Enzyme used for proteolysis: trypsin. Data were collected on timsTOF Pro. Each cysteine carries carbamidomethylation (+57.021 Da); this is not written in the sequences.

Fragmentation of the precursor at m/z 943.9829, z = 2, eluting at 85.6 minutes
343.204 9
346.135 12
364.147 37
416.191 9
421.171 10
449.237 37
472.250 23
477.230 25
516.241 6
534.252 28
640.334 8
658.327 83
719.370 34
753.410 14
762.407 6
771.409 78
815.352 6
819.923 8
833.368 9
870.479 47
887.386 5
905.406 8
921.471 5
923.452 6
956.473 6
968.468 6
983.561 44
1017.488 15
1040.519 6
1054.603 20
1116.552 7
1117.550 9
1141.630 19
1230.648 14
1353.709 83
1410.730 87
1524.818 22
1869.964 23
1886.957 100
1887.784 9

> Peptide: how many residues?
Peptide length = 17 residues.

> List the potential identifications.
  FTDIGPDSALVIWEAPR 99%

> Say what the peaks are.
- y3, 343.204
- b3-H2O, 346.135
- b3, 364.147
- a4, 449.237
- y4, 472.250
- b4, 477.230
- b5-H2O, 516.241
- b5, 534.252
- y5, 658.327
- y6-H2O, 753.410
- y14++, 762.407
- y6, 771.409
- b8-H2O, 815.352
- y15++, 819.923
- b8, 833.368
- y7, 870.479
- y8, 983.561
- b10, 1017.488
- y9, 1054.603
- b11, 1116.552
- b11 isotope, 1117.550
- y10, 1141.630
- y12, 1353.709
- y13, 1410.730
- prec, 1886.957